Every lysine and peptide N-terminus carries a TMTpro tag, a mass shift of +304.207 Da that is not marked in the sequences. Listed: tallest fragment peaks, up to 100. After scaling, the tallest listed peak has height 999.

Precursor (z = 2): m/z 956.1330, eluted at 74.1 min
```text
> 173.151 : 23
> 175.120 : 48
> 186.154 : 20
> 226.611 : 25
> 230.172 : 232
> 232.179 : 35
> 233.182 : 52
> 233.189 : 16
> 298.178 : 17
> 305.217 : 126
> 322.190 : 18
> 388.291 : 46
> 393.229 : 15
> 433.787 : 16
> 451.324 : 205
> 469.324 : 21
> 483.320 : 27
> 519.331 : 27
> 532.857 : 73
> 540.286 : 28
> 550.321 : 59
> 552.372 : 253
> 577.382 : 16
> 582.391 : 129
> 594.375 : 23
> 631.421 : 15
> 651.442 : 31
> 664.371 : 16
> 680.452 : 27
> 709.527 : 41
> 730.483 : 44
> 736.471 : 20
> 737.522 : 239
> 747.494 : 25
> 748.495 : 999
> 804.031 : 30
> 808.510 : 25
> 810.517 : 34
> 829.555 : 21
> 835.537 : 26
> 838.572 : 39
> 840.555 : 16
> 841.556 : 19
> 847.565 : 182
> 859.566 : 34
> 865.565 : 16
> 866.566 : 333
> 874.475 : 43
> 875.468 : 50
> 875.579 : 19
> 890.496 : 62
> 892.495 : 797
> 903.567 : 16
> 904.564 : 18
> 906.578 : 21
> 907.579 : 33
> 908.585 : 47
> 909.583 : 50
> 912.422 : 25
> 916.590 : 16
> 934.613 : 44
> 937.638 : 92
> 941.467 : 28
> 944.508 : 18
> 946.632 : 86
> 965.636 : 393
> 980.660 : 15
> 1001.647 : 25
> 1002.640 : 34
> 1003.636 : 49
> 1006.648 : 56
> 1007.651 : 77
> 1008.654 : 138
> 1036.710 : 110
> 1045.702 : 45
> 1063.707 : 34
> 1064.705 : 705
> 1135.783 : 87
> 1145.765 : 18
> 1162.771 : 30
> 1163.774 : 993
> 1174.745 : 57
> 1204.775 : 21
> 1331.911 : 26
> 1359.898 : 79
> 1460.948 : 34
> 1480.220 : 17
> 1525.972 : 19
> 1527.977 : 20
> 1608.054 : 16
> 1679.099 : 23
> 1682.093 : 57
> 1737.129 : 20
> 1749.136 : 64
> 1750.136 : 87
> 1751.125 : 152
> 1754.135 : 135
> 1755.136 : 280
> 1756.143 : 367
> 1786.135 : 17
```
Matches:
#1 KEVVVPVTK | secure
Molecular formula: C70[13C]21H158N14[15N]6O22 | Calculated monoisotopic mass: 1910.2386 Da | Precursor error: +6.7 ppm | Cleavages seen: 8 of 8 | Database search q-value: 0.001 | Protein match: Echinoderm microtubule-associated protein-like 1 (Eml1, Q05BC3) | Protein's organism: Mus musculus | Measured neutral mass: 1910.251 Da
Explained peaks: 298.178 int. PVT, 305.217 intact tag, 451.324 y1, 532.857 b4++, 552.372 y2, 582.391 b5++, 651.442 y3, 680.452 b7++, 709.527 a1, 730.483 y4-H2O, 737.522 b1, 748.495 y4, 829.555 y5-H2O, 838.572 a2, 847.565 y5, 866.566 b2, 937.638 a3, 946.632 y6, 965.636 b3, 1036.710 a4, 1045.702 y7, 1064.705 b4, 1135.783 a5, 1145.765 b5-H2O, 1163.774 b5, 1174.745 y8, 1359.898 b7, 1460.948 b8

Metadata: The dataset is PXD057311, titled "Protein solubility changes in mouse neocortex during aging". The sample comes from Mus musculus. Sample details: run type: fraction series; material: neocortex; fraction: basic pH fraction 20. Peptides were produced with trypsin as the protease. Instrument: Orbitrap Exploris 480 (fragmentation by HCD).